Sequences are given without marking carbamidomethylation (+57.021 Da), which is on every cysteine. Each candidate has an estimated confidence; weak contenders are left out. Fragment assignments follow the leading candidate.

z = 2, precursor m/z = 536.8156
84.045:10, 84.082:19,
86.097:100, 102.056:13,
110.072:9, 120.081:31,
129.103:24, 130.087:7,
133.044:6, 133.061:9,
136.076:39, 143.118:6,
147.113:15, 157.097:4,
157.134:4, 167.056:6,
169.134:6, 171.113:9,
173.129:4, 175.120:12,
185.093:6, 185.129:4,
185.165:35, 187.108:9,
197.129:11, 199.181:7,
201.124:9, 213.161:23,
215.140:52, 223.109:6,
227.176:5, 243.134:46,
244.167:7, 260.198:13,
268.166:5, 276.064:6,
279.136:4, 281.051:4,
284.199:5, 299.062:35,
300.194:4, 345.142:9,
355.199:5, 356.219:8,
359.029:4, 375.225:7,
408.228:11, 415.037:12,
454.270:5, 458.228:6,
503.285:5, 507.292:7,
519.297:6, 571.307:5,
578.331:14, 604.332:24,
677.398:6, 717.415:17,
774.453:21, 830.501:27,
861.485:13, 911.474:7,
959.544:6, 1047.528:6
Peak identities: y1 (147.113), y2 (260.198), y3 (375.225), y4 (503.285), y5 (604.332), y6 (717.415), y7 (830.501), y8 (959.544), b2 (243.134), b3 (356.219), y1-H2O (129.103), y1-NH3 (130.087), a2 (215.140), internal-TQD (345.142), internal-LTQD (458.228), imm E-H2O (84.045), imm K-NH3 (84.082), imm L/I (86.097), imm E (102.056)
Proposed peptide: LELLTQDLK (99%)
Modifications: none | Organism: Sordaria macrospora | Precursor neutral mass: 1071.617 Da | Order not fixed by the main ion series: none

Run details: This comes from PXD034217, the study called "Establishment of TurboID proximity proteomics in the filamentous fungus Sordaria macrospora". Biological source: Sordaria macrospora. Sample details: material: mycelium; medium: Sordaria Westergaard's medium with 50 nM biotin and 40 mg/L arginine; time: 4 days growth; treatment: biotin boost 10 µM, 30 min; extract: biotin affinity purification (Strep-Tactin). The digesting enzyme was trypsin. Instrument for these spectra: Q Exactive HF. The peak lists were processed by MaxQuant, which moves fragments of known charge to their 1+ m/z.